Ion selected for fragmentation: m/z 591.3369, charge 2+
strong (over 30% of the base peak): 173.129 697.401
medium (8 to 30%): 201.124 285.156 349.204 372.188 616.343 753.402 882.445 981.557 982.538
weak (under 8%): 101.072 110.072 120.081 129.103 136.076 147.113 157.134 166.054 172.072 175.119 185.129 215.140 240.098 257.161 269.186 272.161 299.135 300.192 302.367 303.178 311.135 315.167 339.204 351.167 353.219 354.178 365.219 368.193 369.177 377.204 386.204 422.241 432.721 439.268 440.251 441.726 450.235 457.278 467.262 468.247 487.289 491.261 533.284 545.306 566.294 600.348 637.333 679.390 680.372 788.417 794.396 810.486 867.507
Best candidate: TVNGLPPGATVR
How sure: very strong
Could also be: -
Molecular formula: C51H88N16O16
Calculated mass: 1180.6564 Da
Bond coverage: 6 of 11
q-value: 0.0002
Observed mass: 1180.659 Da
Termini: one end was not made by the enzyme
Peaks accounted for:
y7: 697.401
a2: 173.129
b2: 201.124
y7++: 349.204
y10: 981.557
NGL internal: 285.156
b4: 372.188
y9: 867.507
y6: 600.348
NG internal: 172.072
y1: 175.119
b4-H2O: 354.178
b5-H2O: 467.262
ATV internal: 272.161
y8: 810.486
y7-NH3: 680.372
b5-NH3: 468.247
y2-NH3: 257.161
GLPP internal: 365.219
b3: 315.167

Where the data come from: The origin of the sample is Legionella pneumophila. The proteins underwent trypsin digestion. MS/MS on Q Exactive, fragmentation by HCD.